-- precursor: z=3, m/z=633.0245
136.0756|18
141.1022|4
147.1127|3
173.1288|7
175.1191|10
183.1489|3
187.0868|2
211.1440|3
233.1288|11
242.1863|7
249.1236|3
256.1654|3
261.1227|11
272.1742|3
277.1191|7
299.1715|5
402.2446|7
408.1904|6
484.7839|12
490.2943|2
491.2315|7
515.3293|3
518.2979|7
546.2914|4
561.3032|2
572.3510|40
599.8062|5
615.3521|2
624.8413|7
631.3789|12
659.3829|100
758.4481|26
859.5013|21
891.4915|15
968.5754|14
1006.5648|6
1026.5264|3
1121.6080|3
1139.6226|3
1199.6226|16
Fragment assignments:
mz,ion
175.12,y1
402.24,y3
515.33,y4
572.35,y5
659.38,y6
758.45,y7
859.50,y8
1006.56,y9
242.19,b2
518.30,b4
631.38,b5
891.49,b7
1139.62,b9
624.84,y11-H2O++
1121.61,b9-H2O
561.30,b9-H2O++
183.15,int IP-CO
211.14,int IP
233.13,int PY-CO
249.12,int FT
261.12,int PY
277.12,int FE
299.17,int GIQ
408.19,int PYF
136.08,imm. Y
Candidate: LKFEIPYFTVSGIQVR (99%)
Formula: C91H141N21O23
Mass error: +0.4 ppm
Explained intensity: 80%
Backbone bonds with an ion: 11 of 15
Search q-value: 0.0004
Species: Nematostella vectensis
Order taken from the database: L1-K2, F3-E4, P6-Y7, Q14-V15

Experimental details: Organism(s): Nematostella vectensis. Proteolysis: trypsin. MS used: Q Exactive. Peaks come from MaxQuant's processed lists, in which most multiply charged fragments are given as 1+.